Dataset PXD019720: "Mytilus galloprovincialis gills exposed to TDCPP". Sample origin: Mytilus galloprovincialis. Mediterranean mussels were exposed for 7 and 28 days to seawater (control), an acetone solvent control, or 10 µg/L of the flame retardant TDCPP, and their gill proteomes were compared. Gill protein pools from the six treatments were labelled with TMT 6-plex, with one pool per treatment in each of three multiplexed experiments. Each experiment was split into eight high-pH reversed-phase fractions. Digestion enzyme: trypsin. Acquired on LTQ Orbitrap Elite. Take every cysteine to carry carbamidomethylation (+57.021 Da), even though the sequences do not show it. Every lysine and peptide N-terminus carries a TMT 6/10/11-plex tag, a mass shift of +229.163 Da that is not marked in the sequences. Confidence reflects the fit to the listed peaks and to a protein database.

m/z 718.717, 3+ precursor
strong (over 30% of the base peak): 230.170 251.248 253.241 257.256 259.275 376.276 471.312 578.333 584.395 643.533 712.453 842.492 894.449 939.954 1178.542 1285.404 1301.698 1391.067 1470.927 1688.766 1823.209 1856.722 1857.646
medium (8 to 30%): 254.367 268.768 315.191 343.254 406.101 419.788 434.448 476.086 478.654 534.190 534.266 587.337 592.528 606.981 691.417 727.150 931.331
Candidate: LQLQEQYDTDLSDK (near certain)
Modifications: only the fixed ones | Elemental formula: C88[13C]8H154N20[15N]2O33 | Calculated mass: 2153.1258 Da | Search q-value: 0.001 | Source protein: Upstream activation factor subunit UAF30 (MGAL_10B078245, A0A8B6DH22) | Protein positions: 31-44 | Organism: Mytilus galloprovincialis | Precursor neutral mass: 2153.129 Da
Fragment matches: intact tag 230.170; b1 343.254; y1 376.276; b2 471.312; y3 578.333; b3 584.395; y4 691.417; b4 712.453